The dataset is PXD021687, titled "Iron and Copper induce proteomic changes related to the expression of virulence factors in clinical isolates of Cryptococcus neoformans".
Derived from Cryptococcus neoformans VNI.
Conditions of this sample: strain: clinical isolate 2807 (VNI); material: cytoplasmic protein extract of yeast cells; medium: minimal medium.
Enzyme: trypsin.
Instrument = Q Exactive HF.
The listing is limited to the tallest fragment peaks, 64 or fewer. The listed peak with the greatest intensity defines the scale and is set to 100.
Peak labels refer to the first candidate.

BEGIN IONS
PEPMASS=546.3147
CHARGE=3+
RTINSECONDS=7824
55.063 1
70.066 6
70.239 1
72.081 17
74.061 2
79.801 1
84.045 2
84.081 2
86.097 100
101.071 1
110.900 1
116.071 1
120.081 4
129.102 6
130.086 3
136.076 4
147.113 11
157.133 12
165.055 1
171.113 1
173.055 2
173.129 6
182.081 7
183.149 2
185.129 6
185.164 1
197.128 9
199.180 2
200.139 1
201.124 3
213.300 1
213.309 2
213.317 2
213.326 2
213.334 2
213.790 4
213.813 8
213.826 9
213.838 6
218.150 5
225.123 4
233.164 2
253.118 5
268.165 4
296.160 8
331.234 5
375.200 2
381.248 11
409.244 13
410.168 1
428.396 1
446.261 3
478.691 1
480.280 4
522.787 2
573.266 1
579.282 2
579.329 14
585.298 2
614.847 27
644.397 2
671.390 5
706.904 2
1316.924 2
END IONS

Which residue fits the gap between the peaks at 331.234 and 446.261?
The spacing comes out at 115.027. That corresponds to aspartate (D), residue mass 115.027.

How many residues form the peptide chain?
Residue count: 15.

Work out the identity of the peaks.
147.113 y1, 74.061 y1 2+, 218.150 y2, 331.234 y3, 446.261 y4, 644.397 y6, 522.787 y9 2+, 579.329 y10 2+, 614.847 y11 2+, 671.390 y12 2+, 706.904 y13 2+, 225.123 b2, 296.160 b3, 409.244 b4, 480.280 b5, 129.102 y1-H2O, 130.086 y1-NH3, 200.139 y2-H2O, 201.124 y2-NH3, 84.045 a1, 197.128 a2, 268.165 a3, 381.248 a4, 157.133 internal LA-CO, 185.129 internal LA, 72.081 imm. V, 84.081 imm. K-NH3, 86.097 imm. L/I, 101.071 imm. Q

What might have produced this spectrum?
(pyro)-QLALALRDEVVDLAK
Confidence: confident, 99%

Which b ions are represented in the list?
b2, b3, b4 and b5.

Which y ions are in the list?
y1, y2, y3, y4, y6, y9, y10, y11, y12 and y13.